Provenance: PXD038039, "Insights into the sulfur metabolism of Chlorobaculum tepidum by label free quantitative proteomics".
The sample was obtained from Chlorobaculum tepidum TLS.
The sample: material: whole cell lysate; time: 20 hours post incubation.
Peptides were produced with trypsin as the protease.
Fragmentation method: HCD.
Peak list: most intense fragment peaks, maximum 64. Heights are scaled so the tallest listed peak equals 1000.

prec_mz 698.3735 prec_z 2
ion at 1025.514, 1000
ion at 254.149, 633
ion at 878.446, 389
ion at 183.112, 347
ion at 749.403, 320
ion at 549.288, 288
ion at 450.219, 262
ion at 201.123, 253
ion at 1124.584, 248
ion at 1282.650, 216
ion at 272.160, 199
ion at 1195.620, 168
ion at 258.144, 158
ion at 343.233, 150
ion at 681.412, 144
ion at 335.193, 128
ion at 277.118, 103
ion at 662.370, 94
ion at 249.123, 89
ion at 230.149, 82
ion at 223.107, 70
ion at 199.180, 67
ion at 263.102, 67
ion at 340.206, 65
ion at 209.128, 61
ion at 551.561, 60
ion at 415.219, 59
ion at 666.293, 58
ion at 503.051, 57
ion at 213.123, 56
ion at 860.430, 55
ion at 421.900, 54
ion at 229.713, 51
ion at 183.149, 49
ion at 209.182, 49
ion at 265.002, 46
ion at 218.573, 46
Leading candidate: ISAVFESIVDSTK
Confidence: high
Could also be: none
Mods: none
Elemental formula: C62H102N14O22
Error: +2.2 ppm
Matched intensity: 82%
Protein: Bacteriochlorophyll a protein (fmoA, Q46393)
Species: Chlorobaculum tepidum
Marked peaks:
| m/z | ion |
|---|---|
| 1025.514 | y9 |
| 254.149 | b3-H2O |
| 878.446 | y8 |
| 183.112 | b2-H2O |
| 749.403 | y7 |
| 549.288 | y5 |
| 450.219 | y4 |
| 201.123 | b2 |
| 1124.584 | y10 |
| 1282.650 | y12 |
| 272.160 | b3 |
| 1195.620 | y11 |
| 258.144 | internal SAV |
| 335.193 | y3 |
| 277.118 | internal FE |
| 662.370 | y6 |
| 249.123 | internal FE-CO |
| 230.149 | y2-H2O |
| 415.219 | internal SIVD |
| 860.430 | y8-H2O |